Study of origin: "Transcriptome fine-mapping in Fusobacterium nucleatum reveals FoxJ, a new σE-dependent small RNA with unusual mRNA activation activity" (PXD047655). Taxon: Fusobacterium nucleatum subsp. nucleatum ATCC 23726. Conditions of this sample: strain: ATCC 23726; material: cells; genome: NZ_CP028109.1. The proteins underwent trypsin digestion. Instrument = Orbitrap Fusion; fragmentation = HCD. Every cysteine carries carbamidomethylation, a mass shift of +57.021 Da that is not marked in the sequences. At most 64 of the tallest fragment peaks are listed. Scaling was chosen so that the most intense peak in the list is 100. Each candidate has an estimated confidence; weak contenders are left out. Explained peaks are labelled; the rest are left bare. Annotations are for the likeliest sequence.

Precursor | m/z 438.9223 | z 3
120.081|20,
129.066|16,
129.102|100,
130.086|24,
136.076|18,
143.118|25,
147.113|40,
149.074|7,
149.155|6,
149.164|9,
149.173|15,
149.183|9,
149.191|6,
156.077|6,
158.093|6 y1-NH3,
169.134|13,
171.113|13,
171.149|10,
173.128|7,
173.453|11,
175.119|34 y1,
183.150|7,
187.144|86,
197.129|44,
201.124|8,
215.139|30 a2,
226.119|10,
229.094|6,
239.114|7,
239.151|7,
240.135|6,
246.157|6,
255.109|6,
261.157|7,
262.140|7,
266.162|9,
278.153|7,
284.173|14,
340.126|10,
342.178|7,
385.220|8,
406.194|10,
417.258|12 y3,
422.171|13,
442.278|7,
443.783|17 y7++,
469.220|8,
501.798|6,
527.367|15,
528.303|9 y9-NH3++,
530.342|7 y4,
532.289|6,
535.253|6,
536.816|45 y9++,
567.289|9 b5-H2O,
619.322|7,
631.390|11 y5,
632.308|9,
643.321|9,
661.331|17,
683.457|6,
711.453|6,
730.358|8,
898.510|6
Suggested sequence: EIADRVTINKR
Reliability: very strong
Next best: none
Modifications: none; Theoretical neutral mass: 1313.7415 Da; Error: +2.7 ppm; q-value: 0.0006; Protein's organism: Fusobacterium nucleatum; Measured neutral mass: 1313.745 Da; Stretches of unproven order: E1-I2, A3-D4, R5-V6, N9-K10